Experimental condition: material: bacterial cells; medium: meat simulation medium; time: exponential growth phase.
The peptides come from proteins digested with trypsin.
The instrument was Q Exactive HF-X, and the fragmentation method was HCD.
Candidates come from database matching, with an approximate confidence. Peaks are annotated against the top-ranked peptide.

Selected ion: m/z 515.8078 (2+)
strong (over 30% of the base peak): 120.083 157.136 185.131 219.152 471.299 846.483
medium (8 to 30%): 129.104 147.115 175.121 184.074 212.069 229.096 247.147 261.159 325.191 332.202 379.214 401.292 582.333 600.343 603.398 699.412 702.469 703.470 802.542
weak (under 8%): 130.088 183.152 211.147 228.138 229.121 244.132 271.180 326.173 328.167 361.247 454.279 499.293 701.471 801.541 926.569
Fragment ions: 120.083 (imm(F)), 129.104 (y1-H2O+), 130.088 (y1-NH3+), 147.115 (y1+), 157.136 (a2+), 183.152 (internal PI-CO), 185.131 (b2+), 211.147 (internal PI), 219.152 (internal FV-CO), 228.138 (internal IN), 229.121 (internal VE), 244.132 (y2-NH3+), 247.147 (internal FV), 261.159 (y2+), 325.191 (internal PIN), 326.173 (internal VEP), 332.202 (b3+), 471.299 (y4+), 582.333 (y5-H2O+), 600.343 (y5+), 699.412 (y6+), 846.483 (y7+)
Rank 1: AIFVEPINK
How sure: 0.99
Chemical formula: C49H79N11O13
Precursor error: +14.7 ppm
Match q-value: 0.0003